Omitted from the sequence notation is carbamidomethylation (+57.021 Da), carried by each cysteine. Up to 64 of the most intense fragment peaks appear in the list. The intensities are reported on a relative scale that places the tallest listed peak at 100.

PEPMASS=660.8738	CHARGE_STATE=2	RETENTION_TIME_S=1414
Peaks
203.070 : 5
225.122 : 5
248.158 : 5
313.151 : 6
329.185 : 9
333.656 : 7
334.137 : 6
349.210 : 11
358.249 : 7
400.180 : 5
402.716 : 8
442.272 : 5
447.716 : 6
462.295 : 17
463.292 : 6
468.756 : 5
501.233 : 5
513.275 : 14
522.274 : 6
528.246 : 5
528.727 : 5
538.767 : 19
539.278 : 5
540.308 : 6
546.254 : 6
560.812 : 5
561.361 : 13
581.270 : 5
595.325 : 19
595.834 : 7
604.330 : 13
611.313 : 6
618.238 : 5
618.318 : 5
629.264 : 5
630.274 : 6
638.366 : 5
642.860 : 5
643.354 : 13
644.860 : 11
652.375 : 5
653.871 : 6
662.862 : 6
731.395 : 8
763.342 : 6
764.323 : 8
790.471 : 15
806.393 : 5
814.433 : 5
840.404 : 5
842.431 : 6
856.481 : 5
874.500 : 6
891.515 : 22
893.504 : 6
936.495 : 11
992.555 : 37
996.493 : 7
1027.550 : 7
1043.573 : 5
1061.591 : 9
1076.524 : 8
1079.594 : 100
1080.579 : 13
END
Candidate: LQSTTQTVITTK
Posterior probability: 65%
Runners-up: IQSTTQTVITTK [30%]
The I/L forms fit the peaks equally well.
Neutral mass: 1319.733 Da
Peak identities (best match): [(225.122, "b2-NH3"), (248.158, "y2"), (329.185, "b3"), (349.210, "y3"), (462.295, "y4"), (513.275, "b5-H2O"), (540.308, "y10^2+"), (561.361, "y5"), (595.325, "y11-H2O^2+"), (604.330, "y11^2+"), (790.471, "y7"), (842.431, "b8-NH3"), (874.500, "y8-NH3"), (891.515, "y8"), (992.555, "y9"), (1061.591, "y10-H2O"), (1079.594, "y10")]

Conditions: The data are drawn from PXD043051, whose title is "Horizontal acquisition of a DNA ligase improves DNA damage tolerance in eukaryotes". Sample origin: Adineta vaga. Peptides were produced with trypsin as the protease. Mass spectrometer: timsTOF Pro.